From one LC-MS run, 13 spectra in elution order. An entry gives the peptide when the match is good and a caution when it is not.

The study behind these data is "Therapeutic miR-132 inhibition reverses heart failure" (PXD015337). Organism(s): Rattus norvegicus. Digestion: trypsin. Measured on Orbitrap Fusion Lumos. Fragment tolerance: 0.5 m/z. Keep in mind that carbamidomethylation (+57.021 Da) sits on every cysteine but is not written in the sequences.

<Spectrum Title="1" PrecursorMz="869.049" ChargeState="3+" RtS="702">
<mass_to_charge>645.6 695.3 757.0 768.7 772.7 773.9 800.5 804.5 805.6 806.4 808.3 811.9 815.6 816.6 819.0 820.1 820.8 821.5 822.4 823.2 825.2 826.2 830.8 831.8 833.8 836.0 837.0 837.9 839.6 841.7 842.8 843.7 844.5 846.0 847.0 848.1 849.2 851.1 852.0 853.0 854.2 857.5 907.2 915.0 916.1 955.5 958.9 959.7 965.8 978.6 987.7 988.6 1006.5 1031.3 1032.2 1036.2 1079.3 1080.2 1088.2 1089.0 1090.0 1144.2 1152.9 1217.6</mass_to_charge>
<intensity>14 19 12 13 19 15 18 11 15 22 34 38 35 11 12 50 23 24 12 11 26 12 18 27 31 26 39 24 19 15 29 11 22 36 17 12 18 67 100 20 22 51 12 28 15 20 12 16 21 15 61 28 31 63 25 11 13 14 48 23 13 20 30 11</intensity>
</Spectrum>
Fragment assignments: 645.6 [y12++], 695.3 [y6], 808.3 [y15++], 811.9 [y23+++], 958.9 [y18++], 987.7 [y19++], 1031.3 [y20++], 1088.2 [y21++]
Assignment: ATEENSGSQSPEVSSSDSMPEGHKK
Confidence in the match: 0.99
PTMs: none | Molecular formula: C103H165N31O46S | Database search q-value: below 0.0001 | Species: Rattus norvegicus

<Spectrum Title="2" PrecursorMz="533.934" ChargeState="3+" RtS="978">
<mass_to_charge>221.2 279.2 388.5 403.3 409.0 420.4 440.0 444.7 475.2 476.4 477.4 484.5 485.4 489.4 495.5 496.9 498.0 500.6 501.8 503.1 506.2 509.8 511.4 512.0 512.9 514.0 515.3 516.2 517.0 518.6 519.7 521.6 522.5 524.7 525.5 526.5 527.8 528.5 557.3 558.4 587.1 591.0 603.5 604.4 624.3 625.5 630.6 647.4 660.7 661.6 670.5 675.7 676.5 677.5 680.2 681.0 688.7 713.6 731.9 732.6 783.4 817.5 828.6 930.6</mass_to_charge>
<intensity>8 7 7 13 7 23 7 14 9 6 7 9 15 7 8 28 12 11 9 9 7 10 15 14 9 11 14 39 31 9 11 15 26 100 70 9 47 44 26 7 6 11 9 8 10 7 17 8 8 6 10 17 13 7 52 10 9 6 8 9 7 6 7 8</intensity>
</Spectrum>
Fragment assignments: 279.2 [y5++], 403.3 [y4-NH3], 420.4 [y4], 444.7 [y8++], 495.5 [y9++], 522.5 [b10++], 527.8 [p-H2O+++], 557.3 [y5], 558.4 [y5 M+1], 591.0 [b11++], 624.3 [y12++], 688.7 [y13++], 713.6 [b14++], 731.9 [y14++], 783.4 [b8], 817.5 [y7], 930.6 [b9]
Assignment: HSEVTGTAFIHGTSR
Confidence in the match: 0.99
PTMs: none | Molecular formula: C68H106N22O23 | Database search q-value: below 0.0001

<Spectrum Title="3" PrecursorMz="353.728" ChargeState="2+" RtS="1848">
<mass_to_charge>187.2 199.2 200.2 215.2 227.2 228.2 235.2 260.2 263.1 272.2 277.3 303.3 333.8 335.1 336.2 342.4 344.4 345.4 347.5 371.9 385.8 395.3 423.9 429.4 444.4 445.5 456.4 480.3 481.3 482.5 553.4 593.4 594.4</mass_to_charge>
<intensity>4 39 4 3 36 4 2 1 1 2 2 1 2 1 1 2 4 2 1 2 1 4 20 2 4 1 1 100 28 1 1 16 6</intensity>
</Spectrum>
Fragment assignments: none made
Assignment: unknown

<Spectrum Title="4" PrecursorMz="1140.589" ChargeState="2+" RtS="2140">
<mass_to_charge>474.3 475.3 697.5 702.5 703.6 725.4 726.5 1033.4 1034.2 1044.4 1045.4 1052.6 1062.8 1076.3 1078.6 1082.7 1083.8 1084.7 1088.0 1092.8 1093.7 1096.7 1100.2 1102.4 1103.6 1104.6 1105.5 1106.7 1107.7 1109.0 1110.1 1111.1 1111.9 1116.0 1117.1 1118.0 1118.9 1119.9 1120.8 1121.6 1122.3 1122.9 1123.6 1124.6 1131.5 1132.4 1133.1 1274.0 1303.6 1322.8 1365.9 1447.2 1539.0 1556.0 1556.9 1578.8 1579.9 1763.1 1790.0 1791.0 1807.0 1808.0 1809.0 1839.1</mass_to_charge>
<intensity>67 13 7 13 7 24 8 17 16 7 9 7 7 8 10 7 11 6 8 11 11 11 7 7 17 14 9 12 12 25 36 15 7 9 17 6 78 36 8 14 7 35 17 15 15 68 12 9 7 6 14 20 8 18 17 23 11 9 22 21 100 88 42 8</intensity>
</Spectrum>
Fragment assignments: 474.3 [y4], 475.3 [y4 M+1], 697.5 [a8], 702.5 [y6], 703.6 [y6 M+1], 725.4 [b8], 726.5 [b8 M+1], 1062.8 [y21++], 1078.6 [a12], 1106.7 [b12], 1131.5 [p-H2O++], 1303.6 [b14-H2O], 1556.0 [y14], 1556.9 [y14 M+1], 1578.8 [b16], 1579.9 [b16 M+1], 1790.0 [b18-NH3], 1791.0 [b18-NH3 M+1], 1807.0 [b18], 1808.0 [b18 M+1]
Assignment: RGAGTPGQPGQVSQQELDTVVR
Confidence in the match: 0.90
PTMs: none | Molecular formula: C94H158N32O34 | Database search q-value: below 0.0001 | Species: Rattus norvegicus

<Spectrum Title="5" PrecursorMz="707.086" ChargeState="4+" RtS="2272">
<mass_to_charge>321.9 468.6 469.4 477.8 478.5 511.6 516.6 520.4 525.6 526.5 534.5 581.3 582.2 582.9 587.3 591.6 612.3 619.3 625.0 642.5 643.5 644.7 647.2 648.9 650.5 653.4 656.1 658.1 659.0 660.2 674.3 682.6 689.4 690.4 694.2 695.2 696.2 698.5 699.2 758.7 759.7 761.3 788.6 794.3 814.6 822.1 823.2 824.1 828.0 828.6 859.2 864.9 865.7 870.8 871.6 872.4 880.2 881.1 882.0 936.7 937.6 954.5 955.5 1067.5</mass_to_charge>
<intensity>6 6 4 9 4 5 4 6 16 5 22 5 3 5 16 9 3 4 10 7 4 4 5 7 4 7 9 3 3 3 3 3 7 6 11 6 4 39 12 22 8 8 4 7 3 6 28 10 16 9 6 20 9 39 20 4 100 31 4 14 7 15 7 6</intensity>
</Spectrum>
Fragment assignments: 477.8 [b9++], 534.5 [b10++], 587.3 [y15+++], 591.6 [b11++], 625.0 [y16+++], 656.1 [b12++], 758.7 [y13++], 761.3 [y20+++], 823.2 [y14++], 828.0 [b15++ or y22+++], 870.8 [y23+++], 880.2 [y15++], 936.7 [y16++], 954.5 [b9], 955.5 [b9 M+1], 1067.5 [b10]
Assignment: DTQTVHSNALNEDTQDELGDPRLEK
Confidence in the match: 0.99
PTMs: none | Molecular formula: C115H185N35O48 | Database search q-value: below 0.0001 | Species: Rattus norvegicus

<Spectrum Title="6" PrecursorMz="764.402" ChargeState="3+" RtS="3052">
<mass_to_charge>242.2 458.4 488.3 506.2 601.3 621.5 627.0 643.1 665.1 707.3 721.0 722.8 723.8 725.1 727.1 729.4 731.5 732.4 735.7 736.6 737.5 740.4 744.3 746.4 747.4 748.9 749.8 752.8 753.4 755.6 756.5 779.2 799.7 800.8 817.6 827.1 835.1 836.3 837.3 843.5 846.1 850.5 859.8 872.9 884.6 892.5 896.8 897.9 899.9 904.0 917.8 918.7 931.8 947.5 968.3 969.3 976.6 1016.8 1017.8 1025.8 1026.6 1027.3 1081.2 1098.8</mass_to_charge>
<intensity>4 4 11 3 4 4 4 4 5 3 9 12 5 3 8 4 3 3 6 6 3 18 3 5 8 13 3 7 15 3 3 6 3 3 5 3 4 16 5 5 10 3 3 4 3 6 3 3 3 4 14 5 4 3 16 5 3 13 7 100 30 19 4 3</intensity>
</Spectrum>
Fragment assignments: 242.2 [b2], 458.4 [b4], 665.1 [y13++], 721.0 [y20-H2O+++ or y20-NH3+++], 722.8 [y14++], 740.4 [b13++], 836.3 [y16++], 917.8 [y17++], 968.3 [y18++], 1016.8 [y19-H2O++], 1025.8 [y19++]
Assignment: LQDTYNLDTNTISKGNLPGVK
Confidence in the match: 0.90
PTMs: none | Molecular formula: C99H163N27O35 | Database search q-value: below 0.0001 | Species: Rattus norvegicus

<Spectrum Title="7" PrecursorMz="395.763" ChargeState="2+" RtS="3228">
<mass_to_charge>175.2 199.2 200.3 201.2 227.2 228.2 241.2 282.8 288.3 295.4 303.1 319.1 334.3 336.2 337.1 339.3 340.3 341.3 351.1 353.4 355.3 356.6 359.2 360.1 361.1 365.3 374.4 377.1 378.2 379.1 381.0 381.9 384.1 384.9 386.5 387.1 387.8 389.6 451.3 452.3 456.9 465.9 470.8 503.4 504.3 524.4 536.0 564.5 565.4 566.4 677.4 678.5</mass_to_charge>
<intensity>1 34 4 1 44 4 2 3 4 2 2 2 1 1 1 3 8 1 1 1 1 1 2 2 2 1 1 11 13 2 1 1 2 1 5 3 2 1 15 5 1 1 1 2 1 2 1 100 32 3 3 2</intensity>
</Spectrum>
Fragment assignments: none made
Assignment: none found

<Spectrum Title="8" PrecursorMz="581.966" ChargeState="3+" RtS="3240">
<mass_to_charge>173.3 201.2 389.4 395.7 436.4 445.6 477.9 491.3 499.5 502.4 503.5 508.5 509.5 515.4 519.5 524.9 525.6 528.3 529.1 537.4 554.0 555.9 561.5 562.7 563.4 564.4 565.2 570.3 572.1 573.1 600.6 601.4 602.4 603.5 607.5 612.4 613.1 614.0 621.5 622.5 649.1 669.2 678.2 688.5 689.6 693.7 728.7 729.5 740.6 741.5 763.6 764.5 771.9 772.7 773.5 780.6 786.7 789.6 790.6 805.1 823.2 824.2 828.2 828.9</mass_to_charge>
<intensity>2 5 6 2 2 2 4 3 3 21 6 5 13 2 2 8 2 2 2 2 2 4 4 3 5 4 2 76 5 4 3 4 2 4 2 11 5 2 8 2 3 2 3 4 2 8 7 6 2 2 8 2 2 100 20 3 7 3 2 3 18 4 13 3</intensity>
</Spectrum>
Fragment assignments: 502.4 [y4], 503.5 [y4 M+1], 570.3 [b7]
Assignment: LPSGSGAASPTTGSAVDIR
Confidence in the match: 0.80

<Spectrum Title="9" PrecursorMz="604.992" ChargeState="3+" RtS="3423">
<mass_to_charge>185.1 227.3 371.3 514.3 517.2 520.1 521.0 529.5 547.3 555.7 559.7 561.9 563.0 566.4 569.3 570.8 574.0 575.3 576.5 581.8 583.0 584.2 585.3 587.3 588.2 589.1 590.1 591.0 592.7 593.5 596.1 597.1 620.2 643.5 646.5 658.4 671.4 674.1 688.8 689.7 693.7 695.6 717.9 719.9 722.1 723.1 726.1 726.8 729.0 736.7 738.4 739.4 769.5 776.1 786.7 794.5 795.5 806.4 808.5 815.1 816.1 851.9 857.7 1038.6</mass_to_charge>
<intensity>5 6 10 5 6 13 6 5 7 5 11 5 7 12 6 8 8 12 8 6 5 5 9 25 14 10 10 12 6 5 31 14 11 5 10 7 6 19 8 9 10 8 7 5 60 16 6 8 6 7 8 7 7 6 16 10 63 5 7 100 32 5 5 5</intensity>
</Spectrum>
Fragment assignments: 185.1 [b2], 371.3 [b4], 514.3 [y4-NH3], 566.4 [y10++], 722.1 [y13++], 786.7 [y14++], 795.5 [b8], 815.1 [y15++]
Assignment: ALGEPITLFGEGPAERR
Confidence in the match: 0.75

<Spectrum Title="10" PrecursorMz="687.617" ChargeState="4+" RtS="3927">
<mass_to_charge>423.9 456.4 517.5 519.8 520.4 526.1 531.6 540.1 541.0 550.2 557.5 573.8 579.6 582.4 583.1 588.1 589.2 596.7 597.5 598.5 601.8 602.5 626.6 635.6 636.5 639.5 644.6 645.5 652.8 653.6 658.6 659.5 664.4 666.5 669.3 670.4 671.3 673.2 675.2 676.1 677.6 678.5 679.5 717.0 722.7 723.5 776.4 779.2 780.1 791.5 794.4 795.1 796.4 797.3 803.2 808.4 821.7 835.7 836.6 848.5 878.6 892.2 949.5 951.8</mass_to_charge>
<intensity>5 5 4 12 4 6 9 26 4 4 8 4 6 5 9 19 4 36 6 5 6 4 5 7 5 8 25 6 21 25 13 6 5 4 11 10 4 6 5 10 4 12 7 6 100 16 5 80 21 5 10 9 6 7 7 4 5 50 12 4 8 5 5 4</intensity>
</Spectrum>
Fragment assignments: 596.7 [b11++], 779.2 [y13++], 794.4 [y6], 835.7 [y14++], 878.6 [b8]
Assignment: LYSTWIGGSILASLDTFKKM(+15.99)WVSK
Confidence in the match: 0.90
PTMs: oxidation on M20 | Molecular formula: C129H199N29O35S | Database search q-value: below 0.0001

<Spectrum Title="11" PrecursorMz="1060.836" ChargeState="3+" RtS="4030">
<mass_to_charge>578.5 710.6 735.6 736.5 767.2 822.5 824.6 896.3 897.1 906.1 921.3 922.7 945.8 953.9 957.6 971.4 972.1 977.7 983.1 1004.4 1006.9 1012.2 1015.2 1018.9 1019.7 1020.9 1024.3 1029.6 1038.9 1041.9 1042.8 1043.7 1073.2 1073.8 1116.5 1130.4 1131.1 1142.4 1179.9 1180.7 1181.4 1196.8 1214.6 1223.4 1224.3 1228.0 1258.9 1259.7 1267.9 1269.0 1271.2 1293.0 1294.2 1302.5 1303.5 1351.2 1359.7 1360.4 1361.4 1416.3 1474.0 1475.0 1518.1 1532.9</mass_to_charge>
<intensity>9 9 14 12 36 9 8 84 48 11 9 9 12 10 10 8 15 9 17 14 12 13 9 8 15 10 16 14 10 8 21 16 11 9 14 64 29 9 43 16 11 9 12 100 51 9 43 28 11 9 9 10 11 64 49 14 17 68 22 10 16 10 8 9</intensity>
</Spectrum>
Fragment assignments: 710.6 [y12++], 767.2 [b14++ or y13++], 822.5 [y7], 824.6 [y14++], 906.1 [y15++], 971.4 [y16++], 1130.4 [y19++], 1179.9 [y20++ or b21++], 1223.4 [y21++], 1258.9 [y22++], 1302.5 [y23++], 1359.7 [y24++], 1416.3 [y25++], 1474.0 [y26++ or b26++], 1518.1 [b27++], 1532.9 [y13]
Assignment: FSDLDSASVDSDMYDLPKKEDALLYQSK
Confidence in the match: 0.99
PTMs: none | Molecular formula: C139H214N32O51S | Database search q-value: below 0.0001 | Species: Rattus norvegicus

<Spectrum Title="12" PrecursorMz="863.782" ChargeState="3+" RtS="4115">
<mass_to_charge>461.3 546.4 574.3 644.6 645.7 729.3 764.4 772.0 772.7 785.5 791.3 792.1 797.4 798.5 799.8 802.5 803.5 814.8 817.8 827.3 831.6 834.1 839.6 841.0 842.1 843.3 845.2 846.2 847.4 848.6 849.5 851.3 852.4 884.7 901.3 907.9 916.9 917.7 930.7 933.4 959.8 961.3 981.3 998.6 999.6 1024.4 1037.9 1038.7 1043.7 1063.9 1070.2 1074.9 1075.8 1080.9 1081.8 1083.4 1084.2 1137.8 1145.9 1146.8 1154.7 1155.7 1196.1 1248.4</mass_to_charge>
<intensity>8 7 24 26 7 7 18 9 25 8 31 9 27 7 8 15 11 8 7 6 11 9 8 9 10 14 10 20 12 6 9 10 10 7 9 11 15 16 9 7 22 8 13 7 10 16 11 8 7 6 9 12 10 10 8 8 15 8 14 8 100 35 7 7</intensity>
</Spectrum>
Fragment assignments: 772.7 [y13++], 785.5 [y7-NH3], 791.3 [y21-H2O+++], 797.4 [y21+++], 802.5 [y7], 827.3 [b8-NH3], 916.9 [y16++], 930.7 [y8], 981.3 [y17++], 1037.9 [y18++], 1043.7 [y9], 1145.9 [y20++], 1154.7 [y10-H2O], 1155.7 [y10-H2O M+1]
Assignment: AEVSELKSSDLEEELKNVTNNLK
Confidence in the match: 0.90
PTMs: none | Molecular formula: C109H185N29O43 | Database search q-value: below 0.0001 | Species: Rattus norvegicus

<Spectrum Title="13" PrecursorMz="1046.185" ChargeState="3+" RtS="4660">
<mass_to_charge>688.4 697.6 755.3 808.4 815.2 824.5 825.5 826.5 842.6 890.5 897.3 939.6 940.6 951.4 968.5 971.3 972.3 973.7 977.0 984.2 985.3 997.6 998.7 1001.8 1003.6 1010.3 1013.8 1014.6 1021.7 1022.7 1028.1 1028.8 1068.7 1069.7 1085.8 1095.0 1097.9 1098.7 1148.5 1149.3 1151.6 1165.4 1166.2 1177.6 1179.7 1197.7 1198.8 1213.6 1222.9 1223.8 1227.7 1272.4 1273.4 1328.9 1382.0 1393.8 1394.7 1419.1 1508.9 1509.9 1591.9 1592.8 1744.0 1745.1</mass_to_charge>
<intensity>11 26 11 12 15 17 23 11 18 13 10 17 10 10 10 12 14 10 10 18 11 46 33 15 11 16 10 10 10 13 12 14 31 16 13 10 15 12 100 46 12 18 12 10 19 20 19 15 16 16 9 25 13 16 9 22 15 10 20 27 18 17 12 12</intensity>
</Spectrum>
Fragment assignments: 815.2 [b16++], 825.5 [b8-NH3], 826.5 [b8-NH3 M+1], 842.6 [b8], 984.2 [y19++], 997.6 [y9], 998.7 [y9 M+1], 1068.7 [y10], 1069.7 [y10 M+1], 1097.9 [y21++], 1148.5 [y22++], 1197.7 [y11], 1198.8 [y11 M+1], 1393.8 [y13], 1394.7 [y13 M+1], 1419.1 [y27++], 1508.9 [y14], 1744.0 [b17], 1745.1 [b17 M+1]
Assignment: NSVSQNLVTINSGSNIDPVEAPEGYVAFSK
Confidence in the match: 0.90
PTMs: none | Molecular formula: C136H214N36O49 | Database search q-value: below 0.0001 | Species: Rattus norvegicus